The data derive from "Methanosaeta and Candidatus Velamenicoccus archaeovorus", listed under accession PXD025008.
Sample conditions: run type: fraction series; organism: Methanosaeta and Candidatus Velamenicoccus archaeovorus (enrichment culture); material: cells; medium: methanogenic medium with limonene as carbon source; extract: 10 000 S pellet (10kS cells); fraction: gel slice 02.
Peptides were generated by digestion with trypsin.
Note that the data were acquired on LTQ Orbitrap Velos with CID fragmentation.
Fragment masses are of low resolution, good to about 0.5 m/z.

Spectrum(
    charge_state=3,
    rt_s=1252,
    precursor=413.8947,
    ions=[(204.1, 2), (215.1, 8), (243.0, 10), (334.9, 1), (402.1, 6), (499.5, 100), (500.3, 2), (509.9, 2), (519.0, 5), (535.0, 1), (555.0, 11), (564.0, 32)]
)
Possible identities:
1. LESRPPNIEGK 0.90
Modified residues: none
Error: +0.3 ppm
Intensity explained: 94%
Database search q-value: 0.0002
Measured neutral mass: 1238.662 Da
Order not fixed by the main ion series: S3-E9, G10-K11
What each peak is: y2 204.1 | a2 215.1 | b2 243.0 | y9^2 499.5 | b9-18^2 509.9 | b9^2 519.0 | y10-18^2 555.0 | y10^2 564.0